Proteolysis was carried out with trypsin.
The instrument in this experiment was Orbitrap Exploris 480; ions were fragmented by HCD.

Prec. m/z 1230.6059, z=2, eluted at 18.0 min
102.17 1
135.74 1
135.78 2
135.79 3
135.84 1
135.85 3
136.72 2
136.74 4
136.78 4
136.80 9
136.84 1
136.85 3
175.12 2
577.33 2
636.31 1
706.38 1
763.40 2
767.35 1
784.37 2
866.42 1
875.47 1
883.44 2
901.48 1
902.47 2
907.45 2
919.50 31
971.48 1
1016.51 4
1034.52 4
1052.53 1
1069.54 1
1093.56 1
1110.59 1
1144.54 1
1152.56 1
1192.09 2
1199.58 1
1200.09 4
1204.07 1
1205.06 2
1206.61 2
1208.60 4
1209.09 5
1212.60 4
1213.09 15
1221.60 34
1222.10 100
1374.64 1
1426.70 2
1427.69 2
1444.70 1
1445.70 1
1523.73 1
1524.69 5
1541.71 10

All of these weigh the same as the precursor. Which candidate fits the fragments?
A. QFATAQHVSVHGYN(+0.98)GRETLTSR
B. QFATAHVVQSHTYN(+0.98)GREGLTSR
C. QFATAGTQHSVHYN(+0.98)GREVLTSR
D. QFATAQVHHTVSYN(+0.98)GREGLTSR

(A)

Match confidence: firm, 99%
Fragment matches:
ion	m/z
y1	175.12
y5	577.33
y6	706.38
b7-17	767.35
b7	784.37
b8-17	866.42
b8	883.44
y8-18	901.48
y8-17	902.47
y16(2+)	907.45
y8	919.50
y17(2+)	971.48
y9-18	1016.51
y9	1034.52
b10-17	1052.53
b10	1069.54
b11	1206.61
precursor-18(2+)	1221.60
precursor-17(2+)	1222.10
y12-17	1374.64
b13	1426.70
b14-17	1524.69
b14	1541.71